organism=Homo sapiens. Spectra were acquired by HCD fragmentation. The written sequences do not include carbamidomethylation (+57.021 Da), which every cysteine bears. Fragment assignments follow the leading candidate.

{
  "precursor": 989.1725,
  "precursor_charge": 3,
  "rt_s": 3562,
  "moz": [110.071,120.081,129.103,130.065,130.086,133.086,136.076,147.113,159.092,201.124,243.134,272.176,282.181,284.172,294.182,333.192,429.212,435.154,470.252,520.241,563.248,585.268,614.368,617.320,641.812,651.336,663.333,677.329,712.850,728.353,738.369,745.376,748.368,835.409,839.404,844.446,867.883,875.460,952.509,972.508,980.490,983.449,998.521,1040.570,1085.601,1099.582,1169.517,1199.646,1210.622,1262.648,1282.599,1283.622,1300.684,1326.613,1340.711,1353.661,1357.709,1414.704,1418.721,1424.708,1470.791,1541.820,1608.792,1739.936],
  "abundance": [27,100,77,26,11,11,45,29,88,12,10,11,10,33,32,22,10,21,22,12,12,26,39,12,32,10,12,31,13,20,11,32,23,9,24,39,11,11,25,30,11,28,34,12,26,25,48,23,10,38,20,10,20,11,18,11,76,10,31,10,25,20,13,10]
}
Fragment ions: y1 147.113; y2 284.172; y3 470.252; y4 617.320; y5 745.376; y6 844.446; y7 972.508; y8 1085.601; y9 1199.646; y10 1300.684; y11 1357.709; y12 1470.791; y13 1541.820; b3 333.192; b5 563.248; b7 839.404; b9 983.449; b10 1169.517; b10^2 585.268; b11 1282.599; b11^2 641.812; b12 1353.661; b12^2 677.329; b13 1424.708; b13^2 712.850; b14^2 748.368; b15 1608.792; y1-18 129.103; y1-17 130.086; y5-17 728.353; internal-FGDD 435.154; imm(H) 110.071; imm(F) 120.081; imm(Y) 136.076; imm(W) 159.092
ID: KFGDDLYSGWLAAALGTNLQVQFWHK
Confidence in the match: very high
Modified residues: none
Elemental formula: C140H201N35O37
Error: +1.1 ppm
Bonds covered: 20 of 25
Source protein: Deoxyribonuclease-2-alpha (DNASE2, O00115)
Measured neutral mass: 2964.496 Da
Order taken from the database: K1-G3, L6-Y7, S8-G9